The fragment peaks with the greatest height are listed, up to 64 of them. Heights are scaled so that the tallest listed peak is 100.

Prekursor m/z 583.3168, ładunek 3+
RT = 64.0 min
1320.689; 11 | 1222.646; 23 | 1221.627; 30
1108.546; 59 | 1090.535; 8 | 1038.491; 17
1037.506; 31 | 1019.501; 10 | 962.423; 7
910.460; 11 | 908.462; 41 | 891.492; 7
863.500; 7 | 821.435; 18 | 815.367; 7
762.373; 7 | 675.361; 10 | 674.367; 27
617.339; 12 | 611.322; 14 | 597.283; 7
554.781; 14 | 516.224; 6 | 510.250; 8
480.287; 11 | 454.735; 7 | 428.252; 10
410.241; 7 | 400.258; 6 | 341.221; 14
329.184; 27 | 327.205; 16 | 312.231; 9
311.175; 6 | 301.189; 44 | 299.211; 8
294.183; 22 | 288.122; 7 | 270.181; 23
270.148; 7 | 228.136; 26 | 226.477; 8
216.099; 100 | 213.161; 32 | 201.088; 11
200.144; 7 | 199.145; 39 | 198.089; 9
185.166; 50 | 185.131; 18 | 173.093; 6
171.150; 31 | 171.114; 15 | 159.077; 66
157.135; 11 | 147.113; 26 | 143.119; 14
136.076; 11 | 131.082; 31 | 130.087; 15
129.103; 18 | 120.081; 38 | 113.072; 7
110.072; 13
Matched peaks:
- 147.113: y1 +K
- 294.183: y2 +F
- 480.287: y4 +SV
- 617.339: y5 +H
- 674.367: y6 +G
- 821.435: y7 +F
- 908.462: y8 +S
- 454.735: y8^2
- 1037.506: y9 +E
- 1108.546: y10 +A
- 554.781: y10^2
- 1221.627: y11 +L
- 611.322: y11^2
- 1320.689: y12 +V
- 159.077: b2 +TG
- 216.099: b3 +G
- 329.184: b4 +L
- 428.252: b5 +V
- 129.103: y1-18
- 130.087: y1-17
- 1019.501: y9-18
- 510.250: y9-18^2
- 1090.535: y10-18
- 198.089: b3-18
- 311.175: b4-18
- 410.241: b5-18
- 131.082: a2
- 301.189: a4
- 400.258: a5
- 143.119: GL-28 internal
- 157.135: LA-28 internal
- 171.114: GL internal
- 171.150: VV-28 internal
- 173.093: AE-28 internal
- 185.131: LA internal
- 185.166: LV-28 internal
- 199.145: VV internal
- 201.088: AE internal
- 213.161: LV internal
- 228.136: GGL internal
- 270.181: GLV internal
- 288.122: AES internal
- 312.231: LVV internal
- 327.205: GGLV internal
- 110.072: imm H
- 120.081: imm F
Match: TGGLVVLAESFGHSVFK
Probability correct: 0.98
Modified residues: none; Formula: C81H126N20O23; Theoretical neutral mass: 1746.9305 Da; Order not fixed by the main ion series: T1-G2, S14-V15

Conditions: Proteins were digested with trypsin. Peptides were fragmented with HCD.